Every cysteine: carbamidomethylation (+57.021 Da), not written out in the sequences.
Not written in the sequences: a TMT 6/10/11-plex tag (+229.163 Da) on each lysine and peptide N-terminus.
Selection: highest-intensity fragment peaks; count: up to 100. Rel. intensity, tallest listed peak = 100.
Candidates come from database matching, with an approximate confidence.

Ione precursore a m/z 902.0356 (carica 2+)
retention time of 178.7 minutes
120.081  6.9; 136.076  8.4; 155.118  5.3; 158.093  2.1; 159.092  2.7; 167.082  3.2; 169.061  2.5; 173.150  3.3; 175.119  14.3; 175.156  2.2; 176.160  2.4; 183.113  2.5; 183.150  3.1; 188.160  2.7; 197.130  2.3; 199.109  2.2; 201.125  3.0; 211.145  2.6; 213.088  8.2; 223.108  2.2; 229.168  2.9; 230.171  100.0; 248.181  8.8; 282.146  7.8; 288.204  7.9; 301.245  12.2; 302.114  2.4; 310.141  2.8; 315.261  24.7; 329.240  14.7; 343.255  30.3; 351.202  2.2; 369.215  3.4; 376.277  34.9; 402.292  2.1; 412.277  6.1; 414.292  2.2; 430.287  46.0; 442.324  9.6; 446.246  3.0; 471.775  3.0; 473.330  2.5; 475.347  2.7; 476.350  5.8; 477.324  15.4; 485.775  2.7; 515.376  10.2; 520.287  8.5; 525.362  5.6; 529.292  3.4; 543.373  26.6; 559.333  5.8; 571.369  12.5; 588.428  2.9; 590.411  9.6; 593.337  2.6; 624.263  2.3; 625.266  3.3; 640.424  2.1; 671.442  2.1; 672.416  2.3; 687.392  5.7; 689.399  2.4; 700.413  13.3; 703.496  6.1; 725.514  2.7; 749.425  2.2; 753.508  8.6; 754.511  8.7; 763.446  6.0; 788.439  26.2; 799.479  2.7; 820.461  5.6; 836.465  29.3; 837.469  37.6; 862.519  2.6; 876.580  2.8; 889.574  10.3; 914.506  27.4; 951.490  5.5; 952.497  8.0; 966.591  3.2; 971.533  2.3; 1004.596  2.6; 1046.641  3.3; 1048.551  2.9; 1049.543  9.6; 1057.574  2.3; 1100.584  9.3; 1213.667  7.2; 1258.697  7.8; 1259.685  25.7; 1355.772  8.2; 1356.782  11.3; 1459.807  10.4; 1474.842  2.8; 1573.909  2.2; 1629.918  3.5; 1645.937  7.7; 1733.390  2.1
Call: VLEEVDWLITK
Assignment confidence: near certain, 99%
Mods: only the fixed ones
Precursor mass error: -1.6 ppm
Bonds covered: 10 of 10
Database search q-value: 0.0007
Measured neutral mass: 1802.057 Da
Fragment assignments: 159.092 W immonium | 230.171 cleaved tag | 301.245 a1 | 329.240 b1 | 376.277 y1 | 442.324 b2 | 477.324 y2 | 543.373 a3 | 571.369 b3 | 590.411 y3 | 672.416 a4 | 700.413 b4 | 703.496 y4 | 799.479 b5 | 889.574 y5 | 914.506 b6 | 1004.596 y6 | 1100.584 b7 | 1213.667 b8 | 1474.842 y10

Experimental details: This one is from Homo sapiens. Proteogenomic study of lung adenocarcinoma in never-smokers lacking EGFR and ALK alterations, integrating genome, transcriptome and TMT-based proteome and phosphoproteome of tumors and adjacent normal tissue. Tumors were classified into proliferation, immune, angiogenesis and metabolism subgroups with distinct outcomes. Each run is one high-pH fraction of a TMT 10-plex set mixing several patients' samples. Sample details: material: lung tissue; clinical group: never-smoker lung adenocarcinoma without EGFR or ALK alteration; extract: tryptic peptides, high-pH reversed-phase fraction, global proteome; fraction: 2. Proteolysis: trypsin. The spectra come from Q Exactive, and fragmentation was by HCD.